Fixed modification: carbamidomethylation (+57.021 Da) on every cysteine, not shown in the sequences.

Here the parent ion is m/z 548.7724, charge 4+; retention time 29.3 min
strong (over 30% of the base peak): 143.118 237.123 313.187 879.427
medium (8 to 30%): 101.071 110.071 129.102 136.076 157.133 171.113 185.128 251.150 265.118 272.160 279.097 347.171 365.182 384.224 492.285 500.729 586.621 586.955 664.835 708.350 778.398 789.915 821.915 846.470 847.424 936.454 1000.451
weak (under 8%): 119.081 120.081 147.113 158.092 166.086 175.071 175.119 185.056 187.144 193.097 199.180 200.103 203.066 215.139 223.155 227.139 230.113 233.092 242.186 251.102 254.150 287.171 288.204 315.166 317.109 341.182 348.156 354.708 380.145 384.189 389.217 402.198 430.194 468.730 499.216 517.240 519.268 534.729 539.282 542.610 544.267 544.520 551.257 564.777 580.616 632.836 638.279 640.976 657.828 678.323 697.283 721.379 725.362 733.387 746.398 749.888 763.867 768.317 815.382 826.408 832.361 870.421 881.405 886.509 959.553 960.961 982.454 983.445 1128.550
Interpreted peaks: 143.118 [a2] | 237.123 [int TY-CO] | 879.427 [y17^2+] | 129.102 [y1-H2O] | 171.113 [b2] | 136.076 [imm. Y] | 1000.451 [y9] | 664.835 [y12^2+] | 821.915 [y16^2+] | 778.398 [y15^2+] | 847.424 [y17-CH4SO^2+] | 265.118 [int TY] | 586.955 [y17^3+ 13C] | 936.454 [y9-CH4SO] | 500.729 [y9^2+] | 110.071 [imm. H] | 789.915 [y16-CH4SO^2+] | 279.097 [int YD] | 586.621 [y17^3+] | 272.160 [b3] | 544.267 [precursor-H2O^4+] | 317.109 [int DSGG] | 380.145 [int TYD] | 564.777 [y10^2+] | 519.268 [y15^3+] | 749.888 [y14^2+] | 251.102 [int YD-CO] | 147.113 [y1] | 254.150 [b3-H2O] | 175.071 [int DS-CO] | 187.144 [int IT-CO] | 870.421 [y17-H2O^2+] | 632.836 [y12-CH4SO^2+] | 721.379 [y13^2+] | 544.520 [precursor-NH3^4+] | 746.398 [y15-CH4SO^2+] | 215.139 [int IT] | 638.279 [y5] | 203.066 [int DS] | 1128.550 [y10] | 640.976 [y18^3+] | 185.056 [int DS-H2O] | 468.730 [y9-CH4SO^2+] | 826.408 [b17-NH3^2+] | 960.961 [y18^2+] | 242.186 [int LK] | 315.166 [int SGGI] | 832.361 [y7]
Suggested sequence: GITYDSGGISLKPAGHNETM(ox)K 99%
Elemental formula: C93H150N26O33S; Calculated mass: 2191.0579 Da; Explained intensity: 66%; Bonds covered: 13 of 20; Neutral mass: 2191.060 Da; Order not shown by the fragments: G1-I2, S10-L11, P13-A14, G15-H16, N17-M20

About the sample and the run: For digestion, trypsin was used. Peptides were fragmented with HCD and the spectra were recorded on Orbitrap Exploris 480.